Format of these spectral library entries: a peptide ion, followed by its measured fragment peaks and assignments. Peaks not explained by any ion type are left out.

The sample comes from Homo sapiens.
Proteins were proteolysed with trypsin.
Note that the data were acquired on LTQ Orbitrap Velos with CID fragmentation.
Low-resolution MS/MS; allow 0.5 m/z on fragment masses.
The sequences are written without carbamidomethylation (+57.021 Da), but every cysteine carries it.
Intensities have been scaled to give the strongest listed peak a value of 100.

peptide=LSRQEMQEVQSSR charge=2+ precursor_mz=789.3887
477.22 24 y4
576.27 87 y5
586.42 23 a5
614.32 43 b5
689.58 27 y11 2+
705.35 61 y6
706.47 33 y6 iso1
745.37 30 b6
833.39 49 y7
834.44 20 y7 iso1
873.43 31 b7
964.45 100 y8
965.46 45 y8 iso1
974.43 19 a8
1002.52 76 b8
1003.47 35 b8 iso1
1093.45 32 y9
1101.55 30 b9
1221.64 32 y10
1222.69 22 y10 iso1
1229.63 21 b10
Certainty: very strong